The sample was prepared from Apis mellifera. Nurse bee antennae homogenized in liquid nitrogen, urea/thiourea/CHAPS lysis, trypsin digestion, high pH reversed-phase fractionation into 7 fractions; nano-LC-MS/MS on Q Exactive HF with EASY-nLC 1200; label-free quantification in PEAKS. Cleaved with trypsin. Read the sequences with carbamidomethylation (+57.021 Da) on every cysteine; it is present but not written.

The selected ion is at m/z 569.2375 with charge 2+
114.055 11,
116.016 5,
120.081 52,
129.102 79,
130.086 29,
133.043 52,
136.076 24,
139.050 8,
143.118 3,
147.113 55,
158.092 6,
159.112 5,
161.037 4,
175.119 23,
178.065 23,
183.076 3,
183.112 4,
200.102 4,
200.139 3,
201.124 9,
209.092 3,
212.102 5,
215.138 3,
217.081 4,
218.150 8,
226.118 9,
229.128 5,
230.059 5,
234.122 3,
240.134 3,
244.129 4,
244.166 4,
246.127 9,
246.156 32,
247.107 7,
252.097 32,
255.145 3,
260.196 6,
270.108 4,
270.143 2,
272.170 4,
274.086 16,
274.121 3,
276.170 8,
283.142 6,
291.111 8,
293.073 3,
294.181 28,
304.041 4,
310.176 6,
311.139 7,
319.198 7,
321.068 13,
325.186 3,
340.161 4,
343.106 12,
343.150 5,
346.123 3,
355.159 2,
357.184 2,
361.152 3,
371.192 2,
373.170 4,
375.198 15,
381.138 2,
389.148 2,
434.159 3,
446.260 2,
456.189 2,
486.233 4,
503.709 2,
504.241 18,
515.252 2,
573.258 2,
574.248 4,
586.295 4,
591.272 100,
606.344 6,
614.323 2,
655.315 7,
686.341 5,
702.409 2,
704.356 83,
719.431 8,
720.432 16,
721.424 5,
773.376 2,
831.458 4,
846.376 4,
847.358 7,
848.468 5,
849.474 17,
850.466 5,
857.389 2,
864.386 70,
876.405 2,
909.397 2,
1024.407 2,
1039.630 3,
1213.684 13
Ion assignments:
175.119,y1+ +R
246.156,y2+ +A
375.198,y3+ +E
504.241,y4+ +E
591.272,y5+ +S
704.356,y6+ +L
864.386,y7+ +C
114.055,b1+ +[Acetyl]-A
274.086,b2+ +C
158.092,y1-NH3+
229.128,y2-NH3+
357.184,y3-H2O+
486.233,y4-H2O+
573.258,y5-H2O+
574.248,y5-NH3+
686.341,y6-H2O+
846.376,y7-H2O+
847.358,y7-NH3+
503.709,y8-H2O++
346.123,internal SEE
361.152,internal CLS
133.043,imm C(cam)
Best candidate: [Acetyl]-ACCLSEEAR - almost certain, 99%
Mods: acetylation on the N-terminus | Formula: C43H72N14O18S2 | Error: +1.2 ppm | Intensity explained: 41% | Cleavages seen: 8 of 8 | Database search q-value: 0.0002 | Source protein: Guanine nucleotide-binding protein subunit alpha (LOC550818, A0A7M7ILG7) | Residues: 2-10 | Species: Apis mellifera | Precursor neutral mass: 1136.460 Da | Order not fixed by the main ion series: none